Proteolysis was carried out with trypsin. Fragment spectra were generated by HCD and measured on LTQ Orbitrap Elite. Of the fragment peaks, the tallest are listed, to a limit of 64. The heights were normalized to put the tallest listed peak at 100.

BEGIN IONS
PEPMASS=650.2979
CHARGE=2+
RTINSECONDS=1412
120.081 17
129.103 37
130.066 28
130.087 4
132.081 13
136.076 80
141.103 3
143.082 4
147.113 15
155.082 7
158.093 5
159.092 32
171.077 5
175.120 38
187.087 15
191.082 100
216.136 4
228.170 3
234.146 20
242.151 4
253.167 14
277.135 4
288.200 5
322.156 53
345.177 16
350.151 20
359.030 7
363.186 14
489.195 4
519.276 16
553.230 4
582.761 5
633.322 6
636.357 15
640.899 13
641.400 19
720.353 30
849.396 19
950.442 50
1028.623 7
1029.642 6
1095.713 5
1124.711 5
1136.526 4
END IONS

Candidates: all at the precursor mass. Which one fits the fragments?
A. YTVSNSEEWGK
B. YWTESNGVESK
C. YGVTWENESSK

B.

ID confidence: near certain
Interpreted peaks:
136.076  imm(Y)
322.156  a2
950.442  y9
129.103  y1-H2O
159.092  imm(W)
720.353  y7
350.151  b2
234.146  y2
849.396  y8
345.177  y3-H2O
519.276  y5
147.113  y1
363.186  y3
633.322  y6
130.087  y1-NH3
1136.526  y10
216.136  y2-H2O